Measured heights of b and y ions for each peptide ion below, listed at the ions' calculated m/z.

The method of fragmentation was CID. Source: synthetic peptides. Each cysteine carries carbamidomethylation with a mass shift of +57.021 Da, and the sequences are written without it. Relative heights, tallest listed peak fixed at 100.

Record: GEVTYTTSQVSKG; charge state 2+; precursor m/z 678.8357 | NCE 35
1170.600|10 "y11+"
1153.537|80 "b11+"
1071.532|46 "y10+"
1066.505|100 "b10+"
970.484|48 "y9+"
967.437|31 "b9+"
839.378|15 "b8+"
807.421|87 "y8+"
752.346|28 "b7+"
706.373|33 "y7+"
651.298|35 "b6+"
650.325|1 "y12++"
641.320|83 "b12++"
605.325|41 "y6+"
585.804|21 "y11++"
550.251|42 "b5+"
536.269|3 "y10++"
518.293|17 "y5+"
485.746|2 "y9++"
404.214|1 "y8++"
390.235|28 "y4+"
387.187|27 "b4+"
303.166|1 "y6++"
291.166|35 "y3+"
286.140|13 "b3+"
204.134|10 "y2+"

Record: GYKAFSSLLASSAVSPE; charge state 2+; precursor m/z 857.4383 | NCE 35
1566.816|1 "b16+"
1493.785|1 "y15+"
1469.763|100 "b15+"
1382.731|93 "b14+"
1365.690|8 "y14+"
1294.652|4 "y13+"
1283.663|12 "b13+"
1212.626|10 "b12+"
1147.584|11 "y12+"
1125.594|31 "b11+"
1060.552|6 "y11+"
1038.562|60 "b10+"
973.520|5 "y10+"
967.525|57 "b9+"
860.436|1 "y9+"
783.912|6 "b16++"
747.396|45 "y15++"
747.352|45 "y8+"
741.357|6 "b7+"
735.385|9 "b15++"
691.869|3 "b14++"
676.315|30 "y7+"
654.325|9 "b6+"
642.335|2 "b13++"
589.283|12 "y6+"
567.293|15 "b5+"
563.301|1 "b11++"
502.251|4 "y5+"
484.266|1 "b9++"
431.214|2 "y4+"
420.224|4 "b4+"
349.187|1 "b3+"
332.145|36 "y3+"
245.113|15 "y2+"

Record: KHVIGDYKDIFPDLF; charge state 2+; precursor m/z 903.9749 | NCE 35
1678.848|1 "y14+"
1641.864|1 "b14+"
1541.789|12 "y13+"
1528.779|1 "b13+"
1442.720|17 "y12+"
1413.753|1 "b12+"
1329.636|15 "y11+"
1316.700|92 "b11+"
1272.615|2 "y10+"
1169.631|37 "b10+"
1157.588|20 "y9+"
1056.547|11 "b9+"
994.524|4 "y8+"
941.520|6 "b8+"
866.429|1 "y7+"
839.927|49 "y14++"
821.435|100 "b14++"
813.425|8 "b7+"
764.893|46 "b13++"
751.403|3 "y6+"
707.380|6 "b12++"
665.322|1 "y11++"
658.854|9 "b11++"
650.362|17 "b6+"
638.318|23 "y5+"
585.319|1 "b10++"
579.297|1 "y9++"
535.335|2 "b5+"
528.777|1 "b9++"
497.766|1 "y8++"
491.250|38 "y4+"
478.314|8 "b4+"
471.264|1 "b8++"
407.216|1 "b7++"
394.197|1 "y3+"
365.230|5 "b3+"
279.170|2 "y2+"
266.161|2 "b2+"

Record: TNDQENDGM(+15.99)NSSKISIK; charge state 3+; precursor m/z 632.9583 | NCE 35
1309.642|1 "y12+"
1309.460|1 "b12+"
1222.428|1 "b11+"
1195.599|1 "y11+"
1135.396|1 "b10+"
1080.572|1 "y10+"
1023.550|1 "y9+"
1021.353|1 "b9+"
898.410|5 "y16++"
876.515|1 "y8+"
875.881|1 "b16++"
874.317|1 "b8+"
841.388|100 "y15++"
819.339|1 "b15++"
817.296|1 "b7+"
783.875|30 "y14++"
775.823|7 "b14++"
762.472|1 "y7+"
719.846|36 "y13++"
702.269|1 "b6+"
675.440|1 "y6+"
655.324|31 "y12++"
598.303|9 "y11++"
588.408|4 "y5+"
588.226|4 "b5+"
540.790|14 "y10++"
512.279|1 "y9++"
460.313|2 "y4+"
459.183|3 "b4+"
438.761|2 "y8++"
381.740|1 "y7++"
347.229|1 "y3+"
338.224|1 "y6++"
331.125|5 "b3+"
294.708|1 "y5++"
260.197|1 "y2+"
216.098|6 "b2+"

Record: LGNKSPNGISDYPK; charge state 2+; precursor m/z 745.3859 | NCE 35
1343.659|1 "b13+"
1319.659|1 "y12+"
1246.606|22 "b12+"
1205.616|2 "y11+"
1083.543|39 "b11+"
1077.521|89 "y10+"
990.489|100 "y9+"
968.516|3 "b10+"
893.436|4 "y8+"
881.484|10 "b9+"
779.393|6 "y7+"
768.400|1 "b8+"
722.372|4 "y6+"
711.378|6 "b7+"
688.844|14 "y13++"
672.333|4 "b13++"
660.333|15 "y12++"
623.807|1 "b12++"
609.288|20 "y5+"
603.312|14 "y11++"
597.336|3 "b6+"
542.275|1 "b11++"
539.264|2 "y10++"
522.256|3 "y4+"
500.283|31 "b5+"
447.222|3 "y8++"
441.246|1 "b9++"
413.251|22 "b4+"
407.229|33 "y3+"
390.200|1 "y7++"
356.193|1 "b7++"
285.156|6 "b3+"
244.166|12 "y2+"

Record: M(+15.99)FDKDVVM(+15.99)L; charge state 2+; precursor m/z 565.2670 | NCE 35
998.432|3 "b8+"
982.491|1 "y8+"
851.397|40 "b7+"
835.423|4 "y7+"
752.328|10 "b6+"
720.396|1 "y6+"
653.260|1 "b5+"
592.301|1 "y5+"
538.233|1 "b4+"
499.720|100 "b8++"
491.749|2 "y8++"
477.274|1 "y4+"
426.202|3 "b7++"
418.215|1 "y7++"
410.138|1 "b3+"
378.206|6 "y3+"
376.668|1 "b6++"
327.134|1 "b5++"
295.111|2 "b2+"
279.137|23 "y2+"

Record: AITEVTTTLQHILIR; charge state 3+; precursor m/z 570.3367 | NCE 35
1294.784|1 "y11+"
1195.716|1 "y10+"
1195.632|1 "b11+"
1094.668|1 "y9+"
1058.573|1 "b10+"
993.620|1 "y8+"
930.514|1 "b9+"
892.573|1 "y7+"
819.483|1 "y14++"
817.430|1 "b8+"
779.489|1 "y6+"
767.946|1 "b14++"
762.941|100 "y13++"
716.383|1 "b7+"
712.417|12 "y12++"
654.862|1 "b12++"
651.430|1 "y5+"
647.896|15 "y11++"
615.335|1 "b6+"
598.362|20 "y10++"
598.320|20 "b11++"
547.838|6 "y9++"
514.371|4 "y4+"
514.287|4 "b5+"
497.314|4 "y8++"
446.790|2 "y7++"
415.219|1 "b4+"
401.287|1 "y3+"
390.248|1 "y6++"
326.219|1 "y5++"
288.203|1 "y2+"
286.176|1 "b3+"
201.147|1 "y3++"
185.128|4 "b2+"
175.119|1 "y1+"